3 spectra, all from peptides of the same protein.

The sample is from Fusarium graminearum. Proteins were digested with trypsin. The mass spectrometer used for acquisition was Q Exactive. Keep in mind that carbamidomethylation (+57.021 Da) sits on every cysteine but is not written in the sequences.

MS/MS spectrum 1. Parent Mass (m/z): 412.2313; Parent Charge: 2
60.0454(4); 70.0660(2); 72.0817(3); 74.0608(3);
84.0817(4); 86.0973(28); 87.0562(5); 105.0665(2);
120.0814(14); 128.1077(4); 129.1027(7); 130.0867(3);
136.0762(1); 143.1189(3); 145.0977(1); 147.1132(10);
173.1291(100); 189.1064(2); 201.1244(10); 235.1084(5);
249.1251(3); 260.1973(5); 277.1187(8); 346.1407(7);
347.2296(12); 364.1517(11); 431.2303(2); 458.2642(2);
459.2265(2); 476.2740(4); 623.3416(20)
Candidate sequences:
- SIFESLK - 99%
Annotation: 60.0454 is a_1; 84.0817 is imm. K-NH3; 86.0973 is imm. L/I; 120.0814 is imm. F; 129.1027 is y_1-H2O; 130.0867 is y_1-NH3; 147.1132 is y_1; 173.1291 is a_2; 201.1244 is b_2; 249.1251 is int. FE-CO; 260.1973 is y_2; 277.1187 is int. FE; 346.1407 is int. FES-H2O; 347.2296 is y_3; 364.1517 is int. FES; 458.2642 is y_4-H2O; 459.2265 is b_4-H2O; 476.2740 is y_4; 623.3416 is y_5

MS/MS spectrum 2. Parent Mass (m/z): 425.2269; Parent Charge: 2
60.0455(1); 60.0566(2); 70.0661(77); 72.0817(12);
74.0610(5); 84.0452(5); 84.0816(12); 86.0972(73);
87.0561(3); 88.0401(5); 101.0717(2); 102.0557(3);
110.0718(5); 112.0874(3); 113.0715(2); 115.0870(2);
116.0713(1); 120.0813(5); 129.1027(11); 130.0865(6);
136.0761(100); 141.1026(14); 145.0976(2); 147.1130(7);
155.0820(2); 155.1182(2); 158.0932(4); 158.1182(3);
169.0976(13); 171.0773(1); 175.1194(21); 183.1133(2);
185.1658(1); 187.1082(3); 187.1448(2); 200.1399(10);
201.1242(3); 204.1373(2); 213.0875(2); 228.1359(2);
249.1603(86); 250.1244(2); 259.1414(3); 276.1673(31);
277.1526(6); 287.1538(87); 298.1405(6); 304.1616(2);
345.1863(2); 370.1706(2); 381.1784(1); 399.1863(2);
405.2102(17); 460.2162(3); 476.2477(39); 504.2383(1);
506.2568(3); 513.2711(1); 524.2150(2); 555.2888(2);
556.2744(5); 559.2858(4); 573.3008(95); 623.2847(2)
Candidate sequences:
- YIPAETR - 98%
Annotation: 70.0661 is imm. P; 74.0610 is imm. T; 84.0452 is imm. E-H2O; 86.0972 is imm. L/I; 102.0557 is imm. E; 112.0874 is imm. R-NH3; 136.0761 is imm. Y; 141.1026 is int. PA-CO; 158.0932 is y_1-NH3; 169.0976 is int. PA; 175.1194 is y_1; 249.1603 is a_2; 259.1414 is b_2-H2O; 276.1673 is y_2; 277.1526 is b_2; 287.1538 is y_5²⁺; 298.1405 is int. PAE; 399.1863 is int. PAET; 405.2102 is y_3; 476.2477 is y_4; 555.2888 is y_5-H2O; 556.2744 is b_5-H2O; 573.3008 is y_5

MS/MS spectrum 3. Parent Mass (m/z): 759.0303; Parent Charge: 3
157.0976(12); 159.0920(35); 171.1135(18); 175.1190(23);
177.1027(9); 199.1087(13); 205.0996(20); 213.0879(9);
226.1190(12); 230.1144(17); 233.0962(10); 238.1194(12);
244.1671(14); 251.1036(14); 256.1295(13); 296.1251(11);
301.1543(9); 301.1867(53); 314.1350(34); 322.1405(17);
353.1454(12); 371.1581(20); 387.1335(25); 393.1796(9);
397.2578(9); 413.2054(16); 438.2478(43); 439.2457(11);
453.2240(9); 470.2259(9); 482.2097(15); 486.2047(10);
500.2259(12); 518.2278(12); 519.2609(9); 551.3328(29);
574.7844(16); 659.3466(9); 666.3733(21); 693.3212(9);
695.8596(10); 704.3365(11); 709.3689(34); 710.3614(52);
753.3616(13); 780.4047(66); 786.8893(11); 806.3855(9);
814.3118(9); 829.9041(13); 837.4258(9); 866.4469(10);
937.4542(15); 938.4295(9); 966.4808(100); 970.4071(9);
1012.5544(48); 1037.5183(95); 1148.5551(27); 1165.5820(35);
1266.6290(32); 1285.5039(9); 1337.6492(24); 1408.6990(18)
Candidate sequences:
- FGPTDVSYAATQAWNDIHGPK - 99%
Annotation: 159.0920 is imm. W; 171.1135 is int. PT-CO; 177.1027 is a_2; 199.1087 is int. PT; 205.0996 is b_2; 230.1144 is int. TQ; 238.1194 is int. GPT-H2O; 244.1671 is y_2; 251.1036 is int. SY; 256.1295 is int. GPT; 296.1251 is int. PTD-H2O; 301.1543 is int. ATQ; 301.1867 is y_3; 314.1350 is int. PTD; 322.1405 is int. SYA; 371.1581 is int. GPTD; 393.1796 is int. SYAA; 413.2054 is int. PTDV; 438.2478 is y_4; 500.2259 is int. QAWN; 518.2278 is b_5; 519.2609 is y_9²⁺; 551.3328 is y_5; 574.7844 is y_10-NH3²⁺; 753.3616 is parent-NH3³⁺; 780.4047 is y_7; 829.9041 is y_15²⁺; 938.4295 is b_9; 966.4808 is y_8; 1037.5183 is y_9; 1148.5551 is y_10-NH3; 1165.5820 is y_10; 1266.6290 is y_11; 1408.6990 is y_13

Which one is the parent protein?
Isotrichodermin C-15 hydroxylase (FUG_LOCUS133083, A0A2H3GWR9, Gibberella zeae).

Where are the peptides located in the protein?
FGPTDVSYAATQAWNDIHGPK (71-91), SIFESLK (200-206), YIPAETR (372-378).

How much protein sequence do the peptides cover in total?
They account for 35 of the protein's 490 residues (7%).